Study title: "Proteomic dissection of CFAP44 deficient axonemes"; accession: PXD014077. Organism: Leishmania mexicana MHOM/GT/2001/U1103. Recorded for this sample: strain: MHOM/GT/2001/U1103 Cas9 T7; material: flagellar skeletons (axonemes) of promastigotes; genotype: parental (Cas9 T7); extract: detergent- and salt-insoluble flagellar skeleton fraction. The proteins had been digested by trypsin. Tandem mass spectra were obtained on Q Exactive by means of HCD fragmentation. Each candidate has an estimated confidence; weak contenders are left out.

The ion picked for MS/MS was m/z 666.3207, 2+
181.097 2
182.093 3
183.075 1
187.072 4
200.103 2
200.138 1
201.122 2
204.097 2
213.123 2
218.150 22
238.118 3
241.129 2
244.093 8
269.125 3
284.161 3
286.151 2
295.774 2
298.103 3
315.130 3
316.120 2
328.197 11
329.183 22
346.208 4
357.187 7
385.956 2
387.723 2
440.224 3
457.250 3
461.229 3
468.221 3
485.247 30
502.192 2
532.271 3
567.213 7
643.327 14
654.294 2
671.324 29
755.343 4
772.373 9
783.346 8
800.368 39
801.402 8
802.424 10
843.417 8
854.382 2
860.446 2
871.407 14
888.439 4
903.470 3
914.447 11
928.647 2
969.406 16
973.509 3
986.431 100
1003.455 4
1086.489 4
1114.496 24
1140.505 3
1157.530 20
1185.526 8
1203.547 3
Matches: {"REAQWEADQAK": "99%"}
Chemical formula: C56H86N18O20
Calculated monoisotopic mass: 1330.6266 Da
Error: +0.2 ppm
Share of listed intensity explained: 81%
Bond coverage: 9 of 10
Source protein: Cilia- and flagella-associated protein 53 (LMXM_23_1450, E9AWH7)
Residues: 348-358
Precursor neutral mass: 1330.627 Da
Order not shown by the fragments: R1-E2
What each peak is:
218.150  y2
346.208  y3
461.229  y4
532.271  y5
286.151  b2
357.187  b3
485.247  b4
671.324  b5
800.368  b6
871.407  b7
986.431  b8
1114.496  b9
1185.526  b10
200.138  y2-H2O
201.122  y2-NH3
328.197  y3-H2O
329.183  y3-NH3
1157.530  y10-H2O
269.125  b2-NH3
468.221  b4-NH3
654.294  b5-NH3
783.346  b6-NH3
854.382  b7-NH3
969.406  b8-NH3
457.250  a4
643.327  a5
772.373  a6
1086.489  a9
187.072  int AD
200.103  int AQ
244.093  int DQ
315.130  int ADQ
502.192  int WEAD